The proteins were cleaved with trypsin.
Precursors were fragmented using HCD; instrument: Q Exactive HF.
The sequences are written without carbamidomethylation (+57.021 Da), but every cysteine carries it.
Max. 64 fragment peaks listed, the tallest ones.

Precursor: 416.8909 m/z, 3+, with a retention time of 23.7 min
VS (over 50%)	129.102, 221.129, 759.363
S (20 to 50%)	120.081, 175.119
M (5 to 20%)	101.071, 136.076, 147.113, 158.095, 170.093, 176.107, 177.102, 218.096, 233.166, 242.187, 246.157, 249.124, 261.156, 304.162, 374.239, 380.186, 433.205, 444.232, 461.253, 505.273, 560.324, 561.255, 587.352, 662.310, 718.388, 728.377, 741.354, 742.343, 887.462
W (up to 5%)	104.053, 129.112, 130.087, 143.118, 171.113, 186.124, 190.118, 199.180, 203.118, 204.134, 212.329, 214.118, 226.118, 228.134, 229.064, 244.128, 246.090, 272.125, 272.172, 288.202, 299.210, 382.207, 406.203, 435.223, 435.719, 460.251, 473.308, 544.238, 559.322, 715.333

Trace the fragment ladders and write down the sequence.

The precursor is at m/z 416.8909, its charge is 3+, and its neutral mass is 1247.651 Da.

In the y series, reading runs from the C-terminus and begins at water plus a proton (19.018):
y1 175.119: +156.101 = R
y2 304.162: +129.043 = E
y3 433.205: +129.043 = E
y5 662.310: +229.105 = a mass that would fit Q + T
y6 759.363: +97.053 = P
y7 887.462: +128.099 = K
Last y ion to MH+: 361.20 = a gap that this step does not resolve

b series (read from the N-terminus; start 1.007, a proton):
b2 249.124: +248.117 = a mass that would fit F + T
b? 587.352: +338.228 = a gap that this step does not resolve

Between the cleavages of b 249.124 and y 887.462, by the precursor mass: 113.08 = L/I

These steps get as far as <248.117>LKP<229.105>EER, leaving the gaps open. Each L may be isoleucine.

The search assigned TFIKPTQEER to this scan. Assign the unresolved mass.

248.117 Da is TF, whose residues add up to 248.116.
229.105 Da is TQ, whose residues add up to 229.106.
Whole peptide: calculated 1247.651 Da, measured 1247.651.

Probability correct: 0.99
Fragment assignments: immonium Q 101.07; immonium F 120.08; y1-NH3 158.10; y1 175.12; a2 221.13; int. IK 242.19; b2 249.12; y2 304.16; y6++ 380.19; y3 433.21; y7-H2O++ 435.22; y7-NH3++ 435.72; y7++ 444.23; y4-NH3 544.24; b5 587.35; y5 662.31; y6-H2O 741.35; y6-NH3 742.34; y6 759.36; y7 887.46